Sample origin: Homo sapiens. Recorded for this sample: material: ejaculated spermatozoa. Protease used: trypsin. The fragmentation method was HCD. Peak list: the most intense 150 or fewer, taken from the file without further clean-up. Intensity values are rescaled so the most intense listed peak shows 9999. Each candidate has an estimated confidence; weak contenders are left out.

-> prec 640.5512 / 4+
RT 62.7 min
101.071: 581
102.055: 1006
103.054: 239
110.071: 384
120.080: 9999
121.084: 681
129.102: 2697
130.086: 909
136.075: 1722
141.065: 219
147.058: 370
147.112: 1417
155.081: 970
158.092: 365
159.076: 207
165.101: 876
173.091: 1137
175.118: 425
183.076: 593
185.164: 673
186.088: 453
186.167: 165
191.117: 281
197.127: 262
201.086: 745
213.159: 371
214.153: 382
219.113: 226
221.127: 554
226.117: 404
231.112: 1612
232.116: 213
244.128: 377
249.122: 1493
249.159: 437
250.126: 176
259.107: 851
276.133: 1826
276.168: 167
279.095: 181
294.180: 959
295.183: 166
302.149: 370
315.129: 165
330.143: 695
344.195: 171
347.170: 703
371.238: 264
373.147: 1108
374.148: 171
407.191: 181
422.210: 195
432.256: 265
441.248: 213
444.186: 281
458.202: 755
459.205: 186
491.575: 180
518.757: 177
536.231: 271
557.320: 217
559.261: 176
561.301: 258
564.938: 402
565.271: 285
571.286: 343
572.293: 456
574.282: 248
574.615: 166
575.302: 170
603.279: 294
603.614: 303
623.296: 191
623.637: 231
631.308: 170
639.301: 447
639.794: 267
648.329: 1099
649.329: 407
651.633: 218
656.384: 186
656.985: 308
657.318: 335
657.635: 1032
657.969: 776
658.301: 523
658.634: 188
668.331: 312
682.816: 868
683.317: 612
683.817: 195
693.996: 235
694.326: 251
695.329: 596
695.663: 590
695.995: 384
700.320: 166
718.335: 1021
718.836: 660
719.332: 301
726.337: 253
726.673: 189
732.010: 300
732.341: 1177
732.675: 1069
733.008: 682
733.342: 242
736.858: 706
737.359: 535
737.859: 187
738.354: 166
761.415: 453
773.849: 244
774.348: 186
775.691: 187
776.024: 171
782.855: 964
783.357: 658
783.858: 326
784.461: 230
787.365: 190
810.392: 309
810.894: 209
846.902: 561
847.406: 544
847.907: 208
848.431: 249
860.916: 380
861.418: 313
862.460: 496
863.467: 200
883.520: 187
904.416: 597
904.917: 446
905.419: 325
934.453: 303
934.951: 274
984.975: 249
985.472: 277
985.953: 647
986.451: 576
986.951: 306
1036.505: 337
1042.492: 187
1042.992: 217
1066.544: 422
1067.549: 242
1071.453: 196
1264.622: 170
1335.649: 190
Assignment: EAFQIYDKEASGYVDRDMFFK
Estimated confidence: 99%
Modifications: none; Formula: C117H167N27O36S; Bonds covered: 13 of 20; Observed mass: 2558.176 Da; Residues whose order the peaks leave open: E1-A2, F3-Q4, S11-D15, R16-D17
Peak labels:
mz,ion
147.112,y1
294.180,y2
441.248,y3
221.127,y3 2+
572.293,y4
422.210,y6 2+
682.816,y11 2+
718.335,y12 2+
782.855,y13 2+
846.902,y14 2+
564.938,y14 3+
904.416,y15 2+
603.279,y15 3+
985.953,y16 2+
657.635,y16 3+
1042.492,y17 2+
695.329,y17 3+
201.086,b2
129.102,y1-H2O
130.086,y1-NH3
276.168,y2-H2O
773.849,y13-H2O 2+
183.076,b2-H2O
330.143,b3-H2O
458.202,b4-H2O
571.286,b5-H2O
102.055,a1
173.091,a2
141.065,int(AS-H2O)
159.076,int(AS)
191.117,int(AF-CO)
219.113,int(AF)
244.128,int(DK)
276.133,int(FQ)
279.095,int(YD)
347.170,int(AFQ)
407.191,int(YDK)
536.231,int(YDKE)
101.071,immonium Q
120.080,immonium F
136.075,immonium Y
121.084,immonium F 13C
295.183,y2 13C
459.205,b4-H2O 13C
565.271,y14 3+ 13C
603.614,y15 3+ 13C
657.969,y16 3+ 13C
658.301,y16 3+ 13C2
658.634,y16 3+ 13C3
683.317,y11 2+ 13C
683.817,y11 2+ 13C2
695.663,y17 3+ 13C
695.995,y17 3+ 13C2
718.836,y12 2+ 13C
719.332,y12 2+ 13C2
774.348,y13-H2O 2+ 13C
783.357,y13 2+ 13C
783.858,y13 2+ 13C2
847.406,y14 2+ 13C
847.907,y14 2+ 13C2
904.917,y15 2+ 13C
905.419,y15 2+ 13C2
986.451,y16 2+ 13C
986.951,y16 2+ 13C2
1042.992,y17 2+ 13C